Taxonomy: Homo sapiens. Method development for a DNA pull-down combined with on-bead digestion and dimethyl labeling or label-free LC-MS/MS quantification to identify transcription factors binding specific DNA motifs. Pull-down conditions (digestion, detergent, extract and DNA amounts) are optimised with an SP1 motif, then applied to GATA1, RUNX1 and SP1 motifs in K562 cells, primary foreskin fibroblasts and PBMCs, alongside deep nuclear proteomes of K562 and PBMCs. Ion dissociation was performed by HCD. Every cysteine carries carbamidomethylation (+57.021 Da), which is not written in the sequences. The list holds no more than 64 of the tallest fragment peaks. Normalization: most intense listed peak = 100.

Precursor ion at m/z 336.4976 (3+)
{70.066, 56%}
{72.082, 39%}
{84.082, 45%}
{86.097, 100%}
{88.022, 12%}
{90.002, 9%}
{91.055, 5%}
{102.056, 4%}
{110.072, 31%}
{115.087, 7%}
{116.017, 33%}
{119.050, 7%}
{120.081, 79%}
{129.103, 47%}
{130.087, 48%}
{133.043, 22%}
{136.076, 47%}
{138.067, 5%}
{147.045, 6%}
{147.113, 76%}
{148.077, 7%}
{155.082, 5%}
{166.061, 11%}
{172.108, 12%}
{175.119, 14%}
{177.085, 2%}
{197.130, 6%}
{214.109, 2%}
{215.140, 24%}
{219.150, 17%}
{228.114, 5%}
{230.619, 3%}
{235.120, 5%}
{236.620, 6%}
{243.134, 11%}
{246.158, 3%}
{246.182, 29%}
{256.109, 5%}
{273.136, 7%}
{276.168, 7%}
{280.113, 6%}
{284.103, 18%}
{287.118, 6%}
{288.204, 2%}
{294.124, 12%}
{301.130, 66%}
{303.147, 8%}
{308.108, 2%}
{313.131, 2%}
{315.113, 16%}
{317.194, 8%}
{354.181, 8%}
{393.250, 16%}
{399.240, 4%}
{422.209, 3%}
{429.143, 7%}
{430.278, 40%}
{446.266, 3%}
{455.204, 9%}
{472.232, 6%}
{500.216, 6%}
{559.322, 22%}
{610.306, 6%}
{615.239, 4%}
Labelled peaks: 70.066 = imm P | 72.082 = imm V | 84.082 = imm K-NH3 | 110.072 = imm H | 120.081 = imm F | 129.103 = y1-H2O | 130.087 = y1-NH3 | 133.043 = imm C(cam) | 136.076 = imm Y | 147.113 = y1 | 155.082 = PG internal | 197.130 = y3++ | 235.120 = HP internal | 246.182 = y2 | 273.136 = a2 | 280.113 = CF-CO internal | 301.130 = b2 | 308.108 = CF internal | 315.113 = PGC internal | 354.181 = y6++ | 393.250 = y3 | 455.204 = b4 | 610.306 = y5 | 615.239 = b5
Possible sequences:
  YHPGCFVK | almost certain
Modified residues: only the fixed ones
Chemical formula: C47H66N12O11S
Monoisotopic mass: 1006.4695 Da
Explained intensity: 59%
Cleavages seen: 6 of 7
Protein's organism: Homo sapiens
Neutral mass: 1006.471 Da
Order taken from the database: Y1-H2